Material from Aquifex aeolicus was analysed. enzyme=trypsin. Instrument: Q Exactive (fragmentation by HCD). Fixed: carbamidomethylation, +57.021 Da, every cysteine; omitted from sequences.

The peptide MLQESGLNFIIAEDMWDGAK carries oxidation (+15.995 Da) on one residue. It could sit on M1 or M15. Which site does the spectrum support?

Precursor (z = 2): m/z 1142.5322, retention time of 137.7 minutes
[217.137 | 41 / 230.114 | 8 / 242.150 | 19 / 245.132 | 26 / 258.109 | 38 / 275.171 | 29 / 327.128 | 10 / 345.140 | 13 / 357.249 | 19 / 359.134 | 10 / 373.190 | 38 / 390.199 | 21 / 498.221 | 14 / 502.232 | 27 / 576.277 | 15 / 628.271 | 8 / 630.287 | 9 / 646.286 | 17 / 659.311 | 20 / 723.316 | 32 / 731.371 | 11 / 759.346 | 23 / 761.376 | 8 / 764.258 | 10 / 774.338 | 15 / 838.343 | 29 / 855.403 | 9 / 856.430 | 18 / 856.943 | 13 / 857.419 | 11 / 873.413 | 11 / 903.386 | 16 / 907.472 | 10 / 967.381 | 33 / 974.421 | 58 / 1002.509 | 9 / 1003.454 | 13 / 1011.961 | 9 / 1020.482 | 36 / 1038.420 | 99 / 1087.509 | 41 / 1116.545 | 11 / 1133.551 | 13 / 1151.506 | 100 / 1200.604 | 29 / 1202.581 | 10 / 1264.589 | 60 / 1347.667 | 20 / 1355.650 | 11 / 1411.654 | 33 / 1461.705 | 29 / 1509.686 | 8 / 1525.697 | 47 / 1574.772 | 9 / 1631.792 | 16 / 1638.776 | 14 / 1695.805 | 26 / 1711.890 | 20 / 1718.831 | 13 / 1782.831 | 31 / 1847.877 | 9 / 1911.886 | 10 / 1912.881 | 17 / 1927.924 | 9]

M15 accounts for y9 at 1038.420, y10 at 1151.506 and y11 at 1264.589, which M1 cannot do. The location is M15: MLQESGLNFIIAEDM[Oxidation]WDGAK.

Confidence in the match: confident
Explained peaks:
mz,ion
217.14,a2
230.11,internal QE-CO
242.15,internal LQ
245.13,b2
258.11,internal QE
275.17,y3
327.13,internal QES-H2O
345.14,internal QES
359.13,internal WDG
373.19,b3
390.20,y4
502.23,b4
576.28,y5
628.27,b6-H2O
646.29,b6
659.31,y6-CH4SO
723.32,y6
774.34,y7-CH4SO
838.34,y7
855.40,b8-H2O
873.41,b8
903.39,y8-CH4SO
967.38,y8
974.42,y9-CH4SO
1003.45,b9-NH3
1011.96,y18-NH3(2+)
1020.48,b9
1038.42,y9
1087.51,y10-CH4SO
1116.55,b10-NH3
1151.51,y10
1264.59,y11
1411.65,y12
1461.71,y13-CH4SO
1525.70,y13
1638.78,y14
1695.81,y15
1718.83,y16-CH4SO
1782.83,y16
1847.88,y17-CH4SO
1911.89,y17
1912.88,y17 M+1